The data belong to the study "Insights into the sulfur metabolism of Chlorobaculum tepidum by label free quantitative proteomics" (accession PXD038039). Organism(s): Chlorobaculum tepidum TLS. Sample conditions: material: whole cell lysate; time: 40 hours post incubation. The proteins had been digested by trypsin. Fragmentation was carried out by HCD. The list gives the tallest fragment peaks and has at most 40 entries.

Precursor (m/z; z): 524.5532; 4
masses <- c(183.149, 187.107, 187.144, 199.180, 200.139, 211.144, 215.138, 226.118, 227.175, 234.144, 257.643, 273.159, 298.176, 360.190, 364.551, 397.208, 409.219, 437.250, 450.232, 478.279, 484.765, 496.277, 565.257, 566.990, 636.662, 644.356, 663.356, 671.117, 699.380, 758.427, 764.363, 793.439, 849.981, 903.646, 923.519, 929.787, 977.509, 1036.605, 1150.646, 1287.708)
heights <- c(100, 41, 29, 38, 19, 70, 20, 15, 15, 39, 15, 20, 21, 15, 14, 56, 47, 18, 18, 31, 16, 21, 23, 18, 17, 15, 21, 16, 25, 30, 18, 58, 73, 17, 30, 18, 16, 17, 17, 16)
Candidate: VSPLLAVQHNLADKLVYSK
Estimated probability: 0.99
Theoretical neutral mass: 2094.1837 Da
Matched intensity: 40%
Bonds covered: 10 of 18
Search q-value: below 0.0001
Source protein: Long-chain-fatty-acid--CoA ligase, putative (CT1156, Q8KD98)
Position in protein: 362-380
Species: Chlorobaculum tepidum
Precursor neutral mass: 2094.184 Da
Order not fixed by the main ion series: V1-S2, P3-L4, A6-Q8, A12-L15, S18-K19
Interpreted peaks: 187.11 b2+, 234.14 y2+, 298.18 internal SPL, 397.21 y3+, 496.28 y4+, 566.99 y15+++, 644.36 y11++, 699.38 y12-H2O++, 793.44 y14++, 849.98 y15++, 923.52 y8+, 1036.61 y9+, 1150.65 y10+, 1287.71 y11+